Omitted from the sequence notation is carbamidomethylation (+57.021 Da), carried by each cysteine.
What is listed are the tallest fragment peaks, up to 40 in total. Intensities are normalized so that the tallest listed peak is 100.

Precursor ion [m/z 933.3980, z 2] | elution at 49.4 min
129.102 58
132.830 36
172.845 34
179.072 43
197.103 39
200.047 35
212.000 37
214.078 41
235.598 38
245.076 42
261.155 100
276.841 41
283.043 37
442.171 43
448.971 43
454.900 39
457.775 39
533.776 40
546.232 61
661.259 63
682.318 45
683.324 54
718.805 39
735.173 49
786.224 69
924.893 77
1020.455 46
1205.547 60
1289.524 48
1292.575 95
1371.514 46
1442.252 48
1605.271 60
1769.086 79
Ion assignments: y1-18 = 129.10, y2 = 261.16, b6 = 661.26, precursor-17^2+ = 924.89, y8 = 1020.46, y10 = 1205.55, y11 = 1292.58
Call: SDFSHSGQWDVETENK, probability 90%
Modified residues: none | Elemental formula: C79H112N22O31 | Error: -2.6 ppm | Bonds covered: 4 of 15 | Observed mass: 1864.781 Da | Stretches of unproven order: S1-H5, G7-Q8, W9-E14, N15-K16

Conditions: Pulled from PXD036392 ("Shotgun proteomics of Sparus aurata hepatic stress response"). The sample was sourced from Sparus aurata. The sample: material: liver; trial: overcrowding; time: 54 days. Proteolytic enzyme: trypsin. Analysis was carried out on Q Exactive.